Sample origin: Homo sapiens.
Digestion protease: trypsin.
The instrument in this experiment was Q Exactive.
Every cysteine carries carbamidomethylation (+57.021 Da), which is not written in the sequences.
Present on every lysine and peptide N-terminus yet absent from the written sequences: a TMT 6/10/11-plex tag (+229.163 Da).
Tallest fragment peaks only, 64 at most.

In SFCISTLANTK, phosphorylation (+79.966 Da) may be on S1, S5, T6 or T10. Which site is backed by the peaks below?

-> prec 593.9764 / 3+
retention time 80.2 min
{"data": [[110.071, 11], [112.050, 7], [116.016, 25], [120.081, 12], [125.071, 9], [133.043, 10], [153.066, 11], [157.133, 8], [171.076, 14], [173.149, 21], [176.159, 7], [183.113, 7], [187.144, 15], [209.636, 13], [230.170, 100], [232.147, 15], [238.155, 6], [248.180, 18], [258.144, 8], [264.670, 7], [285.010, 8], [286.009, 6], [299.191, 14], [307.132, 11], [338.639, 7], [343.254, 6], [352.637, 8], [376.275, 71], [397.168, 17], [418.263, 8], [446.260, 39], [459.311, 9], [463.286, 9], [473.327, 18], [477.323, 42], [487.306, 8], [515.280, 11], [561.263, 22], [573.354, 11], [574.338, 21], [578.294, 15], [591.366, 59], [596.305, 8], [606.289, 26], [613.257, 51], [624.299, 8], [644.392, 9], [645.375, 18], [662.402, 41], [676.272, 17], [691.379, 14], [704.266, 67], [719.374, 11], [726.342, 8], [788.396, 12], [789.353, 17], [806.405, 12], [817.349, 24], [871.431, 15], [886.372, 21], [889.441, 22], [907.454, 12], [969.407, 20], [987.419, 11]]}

b1 at 397.168, b3 at 704.266 and b4 at 817.349 will fit S1 but will not fit S5. What is seen for b1 at 397.168, b3 at 704.266 and b4 at 817.349 fits S1 and does not fit T6. Judged by y2 at 477.323, y3 at 591.366 and b3 at 704.266, the fit is to S1 and not to T10. The site is S1, that is, S(+79.97)FCISTLANTK.

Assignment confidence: confident
Matched peaks:
intact tag	230.17
y1	376.28
b3	704.27
y3	591.37
y2	477.32
y4	662.40
b2-H3PO4	446.26
b3-H3PO4	606.29
b4	817.35
b5-H2O	886.37
y3-NH3	574.34
y4-NH3	645.38
a4	789.35
b1	397.17
a3	676.27
F immonium	120.08
b5-H3PO4	806.41
b6-H3PO4	907.45
y3-H2O	573.35
b6-H2O	987.42
b4-H3PO4	719.37
C(cam) immonium	133.04
y2-H2O	459.31
y4-H2O	644.39